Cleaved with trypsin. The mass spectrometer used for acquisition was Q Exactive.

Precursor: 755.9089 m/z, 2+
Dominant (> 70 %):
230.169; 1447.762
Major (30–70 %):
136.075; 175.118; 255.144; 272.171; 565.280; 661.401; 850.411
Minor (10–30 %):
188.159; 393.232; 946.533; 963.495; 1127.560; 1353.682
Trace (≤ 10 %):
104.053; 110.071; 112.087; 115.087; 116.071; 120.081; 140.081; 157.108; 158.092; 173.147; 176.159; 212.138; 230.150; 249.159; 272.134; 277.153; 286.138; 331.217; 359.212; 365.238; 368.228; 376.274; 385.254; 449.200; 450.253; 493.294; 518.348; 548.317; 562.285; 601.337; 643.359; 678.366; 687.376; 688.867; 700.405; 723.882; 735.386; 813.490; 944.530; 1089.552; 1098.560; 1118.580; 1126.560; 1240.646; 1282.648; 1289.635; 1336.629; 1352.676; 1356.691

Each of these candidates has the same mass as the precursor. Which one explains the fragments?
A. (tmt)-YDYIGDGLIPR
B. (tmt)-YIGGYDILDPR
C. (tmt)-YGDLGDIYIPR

C; (tmt)-YGDLGDIYIPR. In terms of matched b and y ions, the counts are 6 for A, 4 for B and 15 for C.

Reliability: very strong, 99%
Labelled peaks: 230.169: intact tag, 850.411: b6, 661.401: y5, 255.144: y2-NH3, 272.171: y2, 565.280: b3, 136.075: immonium Y, 175.118: y1, 963.495: b7, 946.533: y8, 393.232: b1, 365.238: a1, 1126.560: b8, 112.087: immonium R-NH3, 158.092: y1-NH3, 1118.580: y10, 385.254: y3, 286.138: int GDL, 277.153: int IY, 548.317: y4, 735.386: b5, 450.253: b2, 368.228: y3-NH3, 678.366: b4, 157.108: y1-H2O, 1098.560: a8, 249.159: int IY-CO, 449.200: int GDIY